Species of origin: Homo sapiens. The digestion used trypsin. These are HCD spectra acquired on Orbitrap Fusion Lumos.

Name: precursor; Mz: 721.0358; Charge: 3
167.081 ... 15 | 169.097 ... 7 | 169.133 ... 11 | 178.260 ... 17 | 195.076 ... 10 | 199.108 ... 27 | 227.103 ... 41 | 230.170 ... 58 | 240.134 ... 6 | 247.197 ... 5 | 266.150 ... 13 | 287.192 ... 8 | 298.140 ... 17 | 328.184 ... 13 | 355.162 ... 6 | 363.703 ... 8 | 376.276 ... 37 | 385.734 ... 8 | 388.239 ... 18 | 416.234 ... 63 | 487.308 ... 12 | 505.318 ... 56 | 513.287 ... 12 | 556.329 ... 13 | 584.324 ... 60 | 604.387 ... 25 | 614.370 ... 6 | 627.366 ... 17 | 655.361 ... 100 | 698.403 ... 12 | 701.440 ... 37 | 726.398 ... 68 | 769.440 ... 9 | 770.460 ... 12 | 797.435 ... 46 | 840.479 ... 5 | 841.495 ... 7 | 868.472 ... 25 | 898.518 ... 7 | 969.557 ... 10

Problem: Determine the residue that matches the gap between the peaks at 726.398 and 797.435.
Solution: Spacing 71.037 -> alanine (A), residue mass 71.037.

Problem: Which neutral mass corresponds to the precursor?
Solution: 2160.086 Da, where the mass equals 3 times (m/z − 1.00728).

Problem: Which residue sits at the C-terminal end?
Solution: The residue is lysine (K).

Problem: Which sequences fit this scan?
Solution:
1. [+229.1629]-GEPAAAAAPEAGAS[+79.9663]PVEK[+229.1629] 0.99

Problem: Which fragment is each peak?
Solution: 169.097 int. PA | 199.108 int. EP-CO | 227.103 int. EP | 230.170 cleaved tag | 240.134 int. PAA | 287.192 b1+ | 298.140 int. EPA | 355.162 int. PEAG | 376.276 y1+ | 385.734 y5-H3PO4++ | 388.239 a2+ | 416.234 b2+ | 487.308 y2-H2O+ | 505.318 y2+ | 513.287 b3+ | 556.329 a4+ | 584.324 b4+ | 604.387 y3+ | 627.366 a5+ | 655.361 b5+ | 698.403 a6+ | 701.440 y4+ | 726.398 b6+ | 769.440 a7+ | 770.460 y5-H3PO4+ | 797.435 b7+ | 840.479 a8+ | 841.495 y6-H3PO4+ | 868.472 b8+ | 898.518 y7-H3PO4+ | 969.557 y8-H3PO4+

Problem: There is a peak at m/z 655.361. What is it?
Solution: Ion b5+ is the peak at m/z 655.361: the first 5 residues (GEPAA), charge 1+.